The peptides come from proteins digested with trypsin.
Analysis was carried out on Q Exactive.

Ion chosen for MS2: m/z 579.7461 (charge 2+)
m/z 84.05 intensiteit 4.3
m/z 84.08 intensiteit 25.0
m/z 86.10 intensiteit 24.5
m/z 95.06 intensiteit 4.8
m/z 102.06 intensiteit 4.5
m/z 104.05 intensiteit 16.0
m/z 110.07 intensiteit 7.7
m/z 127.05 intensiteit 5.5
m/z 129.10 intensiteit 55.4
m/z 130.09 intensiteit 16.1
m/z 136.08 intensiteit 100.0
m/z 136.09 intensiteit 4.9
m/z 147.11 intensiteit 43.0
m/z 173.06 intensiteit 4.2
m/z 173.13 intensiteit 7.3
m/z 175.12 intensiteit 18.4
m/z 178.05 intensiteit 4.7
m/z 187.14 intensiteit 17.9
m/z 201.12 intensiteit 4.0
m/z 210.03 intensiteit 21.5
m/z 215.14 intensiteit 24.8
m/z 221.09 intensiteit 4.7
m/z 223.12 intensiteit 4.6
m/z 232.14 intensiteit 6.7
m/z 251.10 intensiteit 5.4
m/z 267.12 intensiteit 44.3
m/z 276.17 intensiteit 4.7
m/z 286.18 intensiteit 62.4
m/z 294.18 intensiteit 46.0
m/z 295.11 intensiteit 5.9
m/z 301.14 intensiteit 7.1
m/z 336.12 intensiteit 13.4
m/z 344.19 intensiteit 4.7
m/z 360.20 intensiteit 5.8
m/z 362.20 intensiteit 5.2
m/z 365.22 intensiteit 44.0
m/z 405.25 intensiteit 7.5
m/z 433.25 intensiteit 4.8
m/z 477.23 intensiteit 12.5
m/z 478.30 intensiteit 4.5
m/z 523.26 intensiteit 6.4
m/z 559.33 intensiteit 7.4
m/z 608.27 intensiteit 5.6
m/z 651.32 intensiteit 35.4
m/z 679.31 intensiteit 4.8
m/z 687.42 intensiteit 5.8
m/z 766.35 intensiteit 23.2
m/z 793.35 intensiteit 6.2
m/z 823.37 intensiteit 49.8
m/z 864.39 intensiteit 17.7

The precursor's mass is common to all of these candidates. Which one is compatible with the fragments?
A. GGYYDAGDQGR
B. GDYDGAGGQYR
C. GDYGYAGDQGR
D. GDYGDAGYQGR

(D)
How many b and y ions does each candidate match? 3 for A, 6 for B, 7 for C and 9 for D.

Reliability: 99%
Marked peaks:
m/z 175.12: y1 +R
m/z 232.14: y2 +G
m/z 360.20: y3 +Q
m/z 523.26: y4 +Y
m/z 651.32: y6 +AG
m/z 766.35: y7 +D
m/z 823.37: y8 +G
m/z 173.06: b2 +GD
m/z 336.12: b3 +Y
m/z 84.05: imm Q-NH3
m/z 136.08: imm Y